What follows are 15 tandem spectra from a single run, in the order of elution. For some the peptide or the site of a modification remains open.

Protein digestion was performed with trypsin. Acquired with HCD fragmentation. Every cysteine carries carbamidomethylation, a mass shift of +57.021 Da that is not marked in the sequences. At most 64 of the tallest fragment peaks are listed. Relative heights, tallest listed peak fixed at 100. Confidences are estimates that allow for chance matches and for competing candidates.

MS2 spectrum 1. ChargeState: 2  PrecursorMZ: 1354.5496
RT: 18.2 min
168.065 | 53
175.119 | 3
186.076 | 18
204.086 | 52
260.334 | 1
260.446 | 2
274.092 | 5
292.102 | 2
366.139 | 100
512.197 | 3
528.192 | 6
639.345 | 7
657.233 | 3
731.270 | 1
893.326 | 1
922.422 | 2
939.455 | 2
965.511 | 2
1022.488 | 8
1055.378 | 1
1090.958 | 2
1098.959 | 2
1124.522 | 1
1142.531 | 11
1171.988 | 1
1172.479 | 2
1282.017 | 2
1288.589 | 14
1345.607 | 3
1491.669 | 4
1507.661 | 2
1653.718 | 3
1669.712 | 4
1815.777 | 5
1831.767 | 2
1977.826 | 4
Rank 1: ANDTSYIR with an N-glycan of about 1769 Da, composition not settled
Confidence in the match: probable
Next best: none
Peak identities: 168.065 = HexNAc-2H2O; 175.119 = y1; 186.076 = HexNAc-H2O; 204.086 = HexNAc; 366.139 = HexHexNAc; 512.197 = HexHexNAcFuc; 528.192 = Hex2HexNAc; 639.345 = y5; 939.455 = Y0; 1142.531 = Y1; 1288.589 = Y1+Fuc; 1345.607 = Y2; 1491.669 = Y2+Fuc; 1507.661 = Y3; 1669.712 = Y4; 1831.767 = Y5

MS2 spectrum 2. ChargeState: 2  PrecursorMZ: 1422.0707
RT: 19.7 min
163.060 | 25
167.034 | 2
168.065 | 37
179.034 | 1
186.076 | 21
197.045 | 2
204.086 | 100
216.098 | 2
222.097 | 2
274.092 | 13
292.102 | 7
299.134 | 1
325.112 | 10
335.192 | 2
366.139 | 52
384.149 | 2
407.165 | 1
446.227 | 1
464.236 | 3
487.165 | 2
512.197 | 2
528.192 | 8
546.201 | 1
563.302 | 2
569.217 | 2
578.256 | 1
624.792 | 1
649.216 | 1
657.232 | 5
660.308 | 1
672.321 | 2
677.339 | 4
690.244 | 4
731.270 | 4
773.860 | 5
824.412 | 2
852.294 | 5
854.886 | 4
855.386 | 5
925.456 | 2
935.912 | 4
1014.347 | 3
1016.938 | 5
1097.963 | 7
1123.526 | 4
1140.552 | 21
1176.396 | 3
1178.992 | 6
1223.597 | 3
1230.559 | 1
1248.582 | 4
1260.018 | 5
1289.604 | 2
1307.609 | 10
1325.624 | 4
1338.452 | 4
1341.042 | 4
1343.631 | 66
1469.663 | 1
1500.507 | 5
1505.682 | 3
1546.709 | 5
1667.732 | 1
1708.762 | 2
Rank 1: NTTFNVESTK with an N-glycan of about 1703 Da, composition not settled
Confidence in the match: probable
Next best: none
Peak identities: 168.065 = HexNAc-2H2O; 186.076 = HexNAc-H2O; 204.086 = HexNAc; 216.098 = b2; 299.134 = b3-H2O; 335.192 = y3; 366.139 = HexHexNAc; 446.227 = y4-H2O; 464.236 = y4; 528.192 = Hex2HexNAc; 563.302 = y5; 578.256 = b5; 672.321 = Y1²⁺; 677.339 = y6; 773.860 = Y2²⁺; 824.412 = y7; 854.886 = Y3²⁺; 855.386 = Y3²⁺+i; 925.456 = y8; 935.912 = Y4²⁺; 1016.938 = Y5²⁺; 1140.552 = Y0; 1343.631 = Y1; 1546.709 = Y2; 1708.762 = Y3

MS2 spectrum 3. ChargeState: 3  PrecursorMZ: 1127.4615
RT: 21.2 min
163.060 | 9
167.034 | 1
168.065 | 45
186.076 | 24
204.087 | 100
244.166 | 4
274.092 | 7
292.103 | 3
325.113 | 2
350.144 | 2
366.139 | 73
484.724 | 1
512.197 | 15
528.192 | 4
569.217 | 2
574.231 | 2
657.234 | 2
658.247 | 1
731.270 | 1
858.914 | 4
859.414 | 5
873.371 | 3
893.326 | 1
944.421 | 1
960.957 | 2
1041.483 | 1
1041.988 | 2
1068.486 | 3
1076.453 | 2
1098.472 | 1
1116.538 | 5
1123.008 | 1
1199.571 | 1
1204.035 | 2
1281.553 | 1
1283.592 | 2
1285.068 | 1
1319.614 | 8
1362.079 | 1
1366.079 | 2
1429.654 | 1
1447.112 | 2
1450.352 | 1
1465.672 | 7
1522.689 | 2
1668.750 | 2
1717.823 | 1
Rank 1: N(HexNAc5Hex5Fuc1NeuAc1)ECGILADPK via the M+1 peak
Confidence in the match: probable
Next best: none
PTMs: an N-glycan of composition HexNAc5Hex5Fuc1NeuAc1 on N1
Cleavages seen: 2 of 9
Residues whose order the peaks leave open: N1-I5, L6-D8, P9-K10
Peak identities: 168.065 = HexNAc-2H2O; 186.076 = HexNAc-H2O; 204.087 = HexNAc; 244.166 = y2; 274.092 = NeuAc-H2O; 292.103 = NeuAc; 366.139 = HexHexNAc; 512.197 = HexHexNAcFuc; 528.192 = Hex2HexNAc; 574.231 = b5; 657.234 = HexHexNAcNeuAc; 873.371 = b8; 1116.538 = Y0; 1319.614 = Y1; 1465.672 = Y1+Fuc; 1522.689 = Y2; 1668.750 = Y2+Fuc

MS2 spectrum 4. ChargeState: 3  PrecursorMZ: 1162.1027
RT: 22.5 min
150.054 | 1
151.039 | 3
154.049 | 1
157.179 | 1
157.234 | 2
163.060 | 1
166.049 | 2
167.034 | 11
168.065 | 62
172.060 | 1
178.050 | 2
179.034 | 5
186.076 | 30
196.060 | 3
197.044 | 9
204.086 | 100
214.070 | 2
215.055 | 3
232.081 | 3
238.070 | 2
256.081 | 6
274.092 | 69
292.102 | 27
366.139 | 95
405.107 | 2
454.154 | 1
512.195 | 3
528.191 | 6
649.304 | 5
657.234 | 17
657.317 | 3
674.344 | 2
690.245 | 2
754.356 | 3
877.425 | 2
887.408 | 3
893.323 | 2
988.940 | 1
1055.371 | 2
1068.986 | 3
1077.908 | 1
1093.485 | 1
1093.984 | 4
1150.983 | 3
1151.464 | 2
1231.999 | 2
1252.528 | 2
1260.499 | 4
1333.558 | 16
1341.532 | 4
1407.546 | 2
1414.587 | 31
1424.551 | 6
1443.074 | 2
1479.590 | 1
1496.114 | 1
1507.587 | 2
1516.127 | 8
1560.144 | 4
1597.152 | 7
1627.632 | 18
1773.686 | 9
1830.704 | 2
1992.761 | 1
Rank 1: no peptide assigned

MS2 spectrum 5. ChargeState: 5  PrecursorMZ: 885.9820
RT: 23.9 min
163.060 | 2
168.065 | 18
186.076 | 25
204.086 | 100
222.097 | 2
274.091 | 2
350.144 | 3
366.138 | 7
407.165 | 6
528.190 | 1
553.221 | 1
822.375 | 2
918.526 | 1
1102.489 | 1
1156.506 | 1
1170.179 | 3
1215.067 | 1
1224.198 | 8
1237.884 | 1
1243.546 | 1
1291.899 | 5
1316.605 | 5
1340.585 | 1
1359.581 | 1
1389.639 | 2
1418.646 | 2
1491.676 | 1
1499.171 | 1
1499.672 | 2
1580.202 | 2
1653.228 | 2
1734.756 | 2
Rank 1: no reliable match

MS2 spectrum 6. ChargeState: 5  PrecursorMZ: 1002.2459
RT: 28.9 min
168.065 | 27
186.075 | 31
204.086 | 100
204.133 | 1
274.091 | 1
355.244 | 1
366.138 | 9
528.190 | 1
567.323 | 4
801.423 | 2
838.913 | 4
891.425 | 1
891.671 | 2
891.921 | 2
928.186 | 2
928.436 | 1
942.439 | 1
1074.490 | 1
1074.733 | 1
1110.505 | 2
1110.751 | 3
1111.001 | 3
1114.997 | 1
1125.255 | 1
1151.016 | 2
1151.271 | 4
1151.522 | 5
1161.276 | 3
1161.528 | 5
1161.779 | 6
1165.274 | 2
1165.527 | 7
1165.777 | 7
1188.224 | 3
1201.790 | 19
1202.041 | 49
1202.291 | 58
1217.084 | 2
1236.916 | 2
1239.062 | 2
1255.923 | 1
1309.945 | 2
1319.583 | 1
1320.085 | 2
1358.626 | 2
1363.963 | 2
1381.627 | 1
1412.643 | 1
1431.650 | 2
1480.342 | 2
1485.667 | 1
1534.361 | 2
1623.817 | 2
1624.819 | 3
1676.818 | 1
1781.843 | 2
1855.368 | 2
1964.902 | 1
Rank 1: VVRPDSELGERPPEDN(HexNAc5Hex3Fuc1)QSFQYDHEAFLGK
Confidence in the match: probable
Next best: none
PTMs: an N-glycan of composition HexNAc5Hex3Fuc1 on N16
Mass error: -1.1 ppm
Cleavages seen: 5 of 28
Residues whose order the peaks leave open: V1-R3, P4-D5, S6-D15, N16-D22, H23-L27, G28-K29
Peak identities: 168.065 = HexNAc-2H2O; 186.075 = HexNAc-H2O; 204.086 = HexNAc; 204.133 = y2; 355.244 = b3; 366.138 = HexHexNAc; 528.190 = Hex2HexNAc; 567.323 = b5; 801.423 = y7; 838.913 = b15²⁺; 891.425 = Y1⁴⁺; 891.671 = Y1⁴⁺+i; 891.921 = Y1⁴⁺+2i; 1188.224 = Y1³⁺; 1236.916 = Y1+Fuc³⁺; 1255.923 = Y2³⁺; 1309.945 = Y3³⁺; 1363.963 = Y4³⁺; 1676.818 = b15; 1781.843 = Y1²⁺

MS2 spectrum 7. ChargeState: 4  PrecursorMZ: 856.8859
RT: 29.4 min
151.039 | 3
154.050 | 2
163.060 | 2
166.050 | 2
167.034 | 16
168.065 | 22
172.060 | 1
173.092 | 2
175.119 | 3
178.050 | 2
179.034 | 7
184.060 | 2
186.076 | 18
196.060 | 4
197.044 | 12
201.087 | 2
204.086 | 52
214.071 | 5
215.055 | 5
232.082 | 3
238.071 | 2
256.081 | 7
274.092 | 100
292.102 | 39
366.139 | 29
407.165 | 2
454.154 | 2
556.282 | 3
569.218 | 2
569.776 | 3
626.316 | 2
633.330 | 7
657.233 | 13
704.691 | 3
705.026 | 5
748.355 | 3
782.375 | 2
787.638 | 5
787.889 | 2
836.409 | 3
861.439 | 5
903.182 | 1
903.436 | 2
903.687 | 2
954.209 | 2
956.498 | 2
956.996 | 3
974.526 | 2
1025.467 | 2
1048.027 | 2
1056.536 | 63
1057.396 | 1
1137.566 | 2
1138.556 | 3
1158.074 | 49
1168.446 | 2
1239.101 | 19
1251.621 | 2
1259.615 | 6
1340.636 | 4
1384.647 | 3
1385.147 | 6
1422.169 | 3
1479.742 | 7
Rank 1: AEAGARPEENLILDAQATSR with O-linked sugar of composition HexNAc2Hex2NeuAc2 (+1312.455 Da) (unlocalised)
Confidence in the match: probable
Next best: none
Peak identities: 168.065 = HexNAc-2H2O; 173.092 = a2; 175.119 = y1; 186.076 = HexNAc-H2O; 201.087 = b2; 204.086 = HexNAc; 274.092 = NeuAc-H2O; 292.102 = NeuAc; 366.139 = HexHexNAc; 556.282 = b6; 569.776 = b11²⁺; 626.316 = b12²⁺; 633.330 = y6; 657.233 = HexHexNAcNeuAc; 704.691 = Y0³⁺; 705.026 = Y0³⁺+i; 748.355 = y7; 782.375 = b8; 861.439 = y8; 956.498 = y18²⁺; 956.996 = y18²⁺+i; 974.526 = y9; 1025.467 = b10; 1056.536 = Y0²⁺; 1138.556 = b11; 1158.074 = Y1²⁺; 1251.621 = b12; 1479.742 = b14

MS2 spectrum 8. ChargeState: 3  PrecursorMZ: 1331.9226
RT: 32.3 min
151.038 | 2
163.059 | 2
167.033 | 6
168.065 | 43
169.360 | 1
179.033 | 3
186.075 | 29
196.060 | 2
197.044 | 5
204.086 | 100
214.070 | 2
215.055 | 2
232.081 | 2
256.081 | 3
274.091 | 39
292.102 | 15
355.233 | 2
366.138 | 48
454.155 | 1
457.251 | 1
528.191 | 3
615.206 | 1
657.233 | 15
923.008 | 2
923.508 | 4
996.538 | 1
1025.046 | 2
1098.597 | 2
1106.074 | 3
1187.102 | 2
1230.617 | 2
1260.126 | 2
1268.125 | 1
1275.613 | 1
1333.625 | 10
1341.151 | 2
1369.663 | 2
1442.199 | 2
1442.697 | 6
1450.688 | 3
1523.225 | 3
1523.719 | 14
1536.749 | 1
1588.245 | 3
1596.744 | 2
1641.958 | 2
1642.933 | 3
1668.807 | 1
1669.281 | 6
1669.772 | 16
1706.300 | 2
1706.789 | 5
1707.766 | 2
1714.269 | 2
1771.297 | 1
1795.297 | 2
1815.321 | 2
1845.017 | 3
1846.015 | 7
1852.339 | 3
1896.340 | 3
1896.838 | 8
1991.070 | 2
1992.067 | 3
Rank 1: unassigned

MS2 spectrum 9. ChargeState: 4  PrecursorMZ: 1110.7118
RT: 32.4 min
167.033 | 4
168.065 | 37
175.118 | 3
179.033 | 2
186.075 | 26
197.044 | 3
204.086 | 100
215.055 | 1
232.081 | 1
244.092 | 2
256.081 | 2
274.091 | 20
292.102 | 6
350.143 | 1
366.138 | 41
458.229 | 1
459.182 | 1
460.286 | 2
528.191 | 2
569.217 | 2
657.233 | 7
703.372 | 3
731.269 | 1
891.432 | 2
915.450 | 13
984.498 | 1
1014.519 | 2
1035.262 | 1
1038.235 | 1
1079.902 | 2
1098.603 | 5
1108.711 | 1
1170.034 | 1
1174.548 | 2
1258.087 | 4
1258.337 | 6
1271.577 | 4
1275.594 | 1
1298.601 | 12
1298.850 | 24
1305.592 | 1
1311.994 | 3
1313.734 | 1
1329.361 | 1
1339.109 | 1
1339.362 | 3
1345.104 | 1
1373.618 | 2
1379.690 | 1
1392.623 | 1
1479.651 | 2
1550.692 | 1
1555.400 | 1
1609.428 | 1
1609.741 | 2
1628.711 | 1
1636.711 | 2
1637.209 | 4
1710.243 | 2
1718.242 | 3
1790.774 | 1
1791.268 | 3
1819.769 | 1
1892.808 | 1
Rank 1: GLTFQQNASSMCVPDQDTAIR plus an N-glycan near 2101 Da; its composition is open
Confidence in the match: probable
Next best: none
Peak identities: 168.065 = HexNAc-2H2O; 175.118 = y1; 186.075 = HexNAc-H2O; 204.086 = HexNAc; 244.092 = internal DQ; 274.091 = NeuAc-H2O; 292.102 = NeuAc; 366.138 = HexHexNAc; 458.229 = y8²⁺; 460.286 = y4; 528.191 = Hex2HexNAc; 657.233 = HexHexNAcNeuAc; 703.372 = y6; 915.450 = y8; 1014.519 = y9; 1170.034 = Y0²⁺; 1174.548 = y10; 1271.577 = Y1²⁺; 1305.592 = y11; 1392.623 = y12; 1479.651 = y13; 1550.692 = y14; 1636.711 = b15

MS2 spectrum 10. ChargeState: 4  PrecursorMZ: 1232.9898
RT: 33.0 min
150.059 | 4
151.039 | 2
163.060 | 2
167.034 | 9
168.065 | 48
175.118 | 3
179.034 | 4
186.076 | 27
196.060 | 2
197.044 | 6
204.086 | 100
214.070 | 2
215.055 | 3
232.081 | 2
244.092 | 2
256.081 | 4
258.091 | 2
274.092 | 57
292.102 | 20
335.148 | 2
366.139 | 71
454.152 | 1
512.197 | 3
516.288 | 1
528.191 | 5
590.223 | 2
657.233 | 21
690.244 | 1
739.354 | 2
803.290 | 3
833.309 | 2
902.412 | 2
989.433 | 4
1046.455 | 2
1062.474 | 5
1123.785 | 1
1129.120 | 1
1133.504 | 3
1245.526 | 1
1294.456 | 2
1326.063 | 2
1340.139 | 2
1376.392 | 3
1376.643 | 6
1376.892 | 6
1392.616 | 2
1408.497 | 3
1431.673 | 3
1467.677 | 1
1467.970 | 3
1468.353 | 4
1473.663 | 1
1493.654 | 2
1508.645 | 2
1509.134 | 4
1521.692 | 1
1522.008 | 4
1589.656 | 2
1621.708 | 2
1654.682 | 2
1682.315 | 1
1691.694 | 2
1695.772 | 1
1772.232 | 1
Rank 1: no peptide assigned

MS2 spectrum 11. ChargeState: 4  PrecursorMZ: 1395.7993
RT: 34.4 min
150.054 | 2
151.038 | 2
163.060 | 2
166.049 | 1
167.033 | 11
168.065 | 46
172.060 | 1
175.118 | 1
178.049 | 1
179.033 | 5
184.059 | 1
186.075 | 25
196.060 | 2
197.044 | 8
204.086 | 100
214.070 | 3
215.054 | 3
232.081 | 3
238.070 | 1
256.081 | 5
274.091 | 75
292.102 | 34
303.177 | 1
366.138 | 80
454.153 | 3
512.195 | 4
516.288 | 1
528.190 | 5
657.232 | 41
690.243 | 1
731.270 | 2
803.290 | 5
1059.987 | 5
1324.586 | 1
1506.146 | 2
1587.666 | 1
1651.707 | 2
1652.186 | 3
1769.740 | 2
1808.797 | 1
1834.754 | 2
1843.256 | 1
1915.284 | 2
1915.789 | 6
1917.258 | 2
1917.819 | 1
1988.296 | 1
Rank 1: not identified

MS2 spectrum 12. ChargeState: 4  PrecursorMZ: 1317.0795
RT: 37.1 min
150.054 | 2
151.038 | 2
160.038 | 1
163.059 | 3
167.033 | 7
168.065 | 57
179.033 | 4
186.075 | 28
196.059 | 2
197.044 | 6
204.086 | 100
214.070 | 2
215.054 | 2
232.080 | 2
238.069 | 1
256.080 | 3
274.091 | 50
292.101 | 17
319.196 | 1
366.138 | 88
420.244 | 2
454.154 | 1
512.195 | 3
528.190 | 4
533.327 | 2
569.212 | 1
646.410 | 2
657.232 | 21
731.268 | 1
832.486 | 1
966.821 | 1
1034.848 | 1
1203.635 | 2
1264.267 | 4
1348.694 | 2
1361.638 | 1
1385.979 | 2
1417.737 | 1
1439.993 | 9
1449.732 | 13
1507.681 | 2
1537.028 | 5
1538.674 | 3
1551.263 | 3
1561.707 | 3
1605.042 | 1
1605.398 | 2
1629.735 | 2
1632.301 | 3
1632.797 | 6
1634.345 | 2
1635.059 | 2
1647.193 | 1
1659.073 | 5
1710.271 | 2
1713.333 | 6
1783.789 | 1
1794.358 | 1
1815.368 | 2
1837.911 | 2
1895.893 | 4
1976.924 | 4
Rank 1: M(ox)VSHHNLTTGATLINEQWLLTTAK plus an N-glycan near 2570 Da; its composition is open
Confidence in the match: probable
Next best: none
Peak identities: 168.065 = HexNAc-2H2O; 186.075 = HexNAc-H2O; 204.086 = HexNAc; 274.091 = NeuAc-H2O; 292.101 = NeuAc; 319.196 = y3; 366.138 = HexHexNAc; 420.244 = y4; 528.190 = Hex2HexNAc; 533.327 = y5; 646.410 = y6; 657.232 = HexHexNAcNeuAc; 832.486 = y7; 966.821 = Y1³⁺; 1203.635 = y10; 1449.732 = Y1²⁺; 1551.263 = Y2²⁺; 1632.301 = Y3²⁺; 1632.797 = Y3²⁺+i; 1713.333 = Y4²⁺; 1794.358 = Y5²⁺

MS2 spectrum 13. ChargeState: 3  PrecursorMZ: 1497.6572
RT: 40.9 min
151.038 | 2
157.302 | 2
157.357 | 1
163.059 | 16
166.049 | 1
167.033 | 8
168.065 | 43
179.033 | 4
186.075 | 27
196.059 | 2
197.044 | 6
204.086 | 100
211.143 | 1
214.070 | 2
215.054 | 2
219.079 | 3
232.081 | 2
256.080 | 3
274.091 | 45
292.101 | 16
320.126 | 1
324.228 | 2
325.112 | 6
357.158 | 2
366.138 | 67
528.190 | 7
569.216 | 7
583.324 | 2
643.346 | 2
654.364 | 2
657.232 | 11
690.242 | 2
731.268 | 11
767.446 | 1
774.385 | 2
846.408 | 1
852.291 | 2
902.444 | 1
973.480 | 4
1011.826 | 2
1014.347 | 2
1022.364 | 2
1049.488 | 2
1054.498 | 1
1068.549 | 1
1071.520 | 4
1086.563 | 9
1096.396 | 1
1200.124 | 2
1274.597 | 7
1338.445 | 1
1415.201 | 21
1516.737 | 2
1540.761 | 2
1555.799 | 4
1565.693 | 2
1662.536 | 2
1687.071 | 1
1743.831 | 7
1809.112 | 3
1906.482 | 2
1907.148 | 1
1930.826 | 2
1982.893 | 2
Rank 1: M(ox)ATPLLMQALPMGALPQGPMQNATK plus an N-glycan near 1865 Da; its composition is open
Confidence in the match: probable
Next best: none
Peak identities: 168.065 = HexNAc-2H2O; 186.075 = HexNAc-H2O; 204.086 = HexNAc; 211.143 = internal PL; 219.079 = b2; 320.126 = b3; 324.228 = internal PLL; 357.158 = internal PMQ; 366.138 = HexHexNAc; 528.190 = Hex2HexNAc; 583.324 = internal PLLMQ; 643.346 = b6; 654.364 = internal PLLMQA; 774.385 = b7; 846.408 = y8; 902.444 = b8; 973.480 = b9; 1054.498 = y10-NH3; 1068.549 = b10-H2O; 1071.520 = y10; 1086.563 = b10; 1415.201 = Y1²⁺; 1516.737 = Y2²⁺; 1540.761 = y15; 1555.799 = b15

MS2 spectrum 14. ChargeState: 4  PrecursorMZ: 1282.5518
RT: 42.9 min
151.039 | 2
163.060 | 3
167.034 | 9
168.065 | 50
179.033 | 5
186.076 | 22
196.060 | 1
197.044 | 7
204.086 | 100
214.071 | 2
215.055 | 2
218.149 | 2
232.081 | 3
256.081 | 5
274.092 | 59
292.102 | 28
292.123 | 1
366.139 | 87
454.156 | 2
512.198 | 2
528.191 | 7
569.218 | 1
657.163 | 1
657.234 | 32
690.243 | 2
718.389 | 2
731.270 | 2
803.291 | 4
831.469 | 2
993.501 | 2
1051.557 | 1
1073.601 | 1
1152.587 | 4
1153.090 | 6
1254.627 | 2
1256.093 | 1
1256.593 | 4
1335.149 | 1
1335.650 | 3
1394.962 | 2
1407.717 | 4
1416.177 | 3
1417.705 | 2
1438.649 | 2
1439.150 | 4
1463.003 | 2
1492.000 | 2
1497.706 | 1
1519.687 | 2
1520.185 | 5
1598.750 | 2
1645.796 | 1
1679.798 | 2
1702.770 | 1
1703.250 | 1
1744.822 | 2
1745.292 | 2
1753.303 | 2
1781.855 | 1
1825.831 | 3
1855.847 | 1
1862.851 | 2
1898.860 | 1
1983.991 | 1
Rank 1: VLSNNSDANLELINTWVAK, glycosylated (about 3026 Da of glycan, composition uncertain)
Confidence in the match: probable
Next best: none
Peak identities: 168.065 = HexNAc-2H2O; 186.076 = HexNAc-H2O; 204.086 = HexNAc; 218.149 = y2; 366.139 = HexHexNAc; 512.198 = HexHexNAcFuc; 528.191 = Hex2HexNAc; 718.389 = y6; 831.469 = y7; 1073.601 = y9; 1152.587 = Y1²⁺; 1153.090 = Y1²⁺+i; 1335.149 = Y3²⁺; 1335.650 = Y3²⁺+i; 1416.177 = Y4²⁺; 1983.991 = y18-H2O

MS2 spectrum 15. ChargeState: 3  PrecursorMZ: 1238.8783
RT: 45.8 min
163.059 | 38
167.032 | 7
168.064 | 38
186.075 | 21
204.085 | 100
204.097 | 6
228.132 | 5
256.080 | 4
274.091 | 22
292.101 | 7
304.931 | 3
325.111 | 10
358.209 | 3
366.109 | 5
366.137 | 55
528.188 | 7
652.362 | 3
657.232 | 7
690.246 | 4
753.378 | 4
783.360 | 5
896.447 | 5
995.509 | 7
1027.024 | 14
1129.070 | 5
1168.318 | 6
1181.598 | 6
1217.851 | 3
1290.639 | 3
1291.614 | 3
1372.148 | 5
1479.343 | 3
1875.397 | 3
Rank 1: LNITNIWVLDYFGGPK, glycosylated (about 1865 Da of glycan, composition uncertain)
Confidence in the match: probable
Next best: none
Peak identities: 168.064 = HexNAc-2H2O; 186.075 = HexNAc-H2O; 204.085 = HexNAc; 228.132 = b2; 358.209 = y4; 366.137 = HexHexNAc; 528.188 = Hex2HexNAc; 652.362 = b6-NH3; 783.360 = y7; 896.447 = y8; 995.509 = y9; 1027.024 = Y1²⁺; 1181.598 = y10; 1290.639 = Y4²⁺